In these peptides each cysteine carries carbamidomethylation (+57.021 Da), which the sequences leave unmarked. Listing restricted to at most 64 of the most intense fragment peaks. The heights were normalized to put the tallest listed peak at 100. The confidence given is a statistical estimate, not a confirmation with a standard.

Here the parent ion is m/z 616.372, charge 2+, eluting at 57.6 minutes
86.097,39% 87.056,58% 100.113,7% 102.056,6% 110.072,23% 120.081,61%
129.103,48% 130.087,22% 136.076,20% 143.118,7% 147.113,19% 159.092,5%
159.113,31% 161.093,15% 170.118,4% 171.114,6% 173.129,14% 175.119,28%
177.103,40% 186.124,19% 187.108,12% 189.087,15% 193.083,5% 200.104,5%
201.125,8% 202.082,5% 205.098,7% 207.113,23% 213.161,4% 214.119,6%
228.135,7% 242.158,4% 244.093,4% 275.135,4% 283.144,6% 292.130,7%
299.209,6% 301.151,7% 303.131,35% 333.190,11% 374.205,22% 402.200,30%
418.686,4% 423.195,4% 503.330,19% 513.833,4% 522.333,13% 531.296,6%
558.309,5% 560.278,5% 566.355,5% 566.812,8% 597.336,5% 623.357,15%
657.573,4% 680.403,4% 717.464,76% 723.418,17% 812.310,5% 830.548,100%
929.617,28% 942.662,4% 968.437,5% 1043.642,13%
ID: TSNVLTLSLKR
Certainty: high, 99%
Alternative assignments: nothing close
Calculated mass: 1230.7296 Da
Bonds covered: 6 of 10
Taxon: Homo sapiens
Peak identities:
* 86.097 = imm L/I
* 87.056 = imm N
* 161.093 = a2
* 175.119 = y1
* 189.087 = b2
* 275.135 = a3
* 301.151 = internal SNV
* 303.131 = b3
* 374.205 = a4
* 402.200 = b4
* 503.330 = y4
* 522.333 = y9^2
* 717.464 = y6
* 830.548 = y7
* 929.617 = y8

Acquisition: Organism(s): Homo sapiens. Recorded for this sample: treatment: SP1 motif DNA; method: label-free; reduction/alkylation: TCEP and MMTS. The peptides result from digestion with trypsin. The spectra were recorded with HCD fragmentation.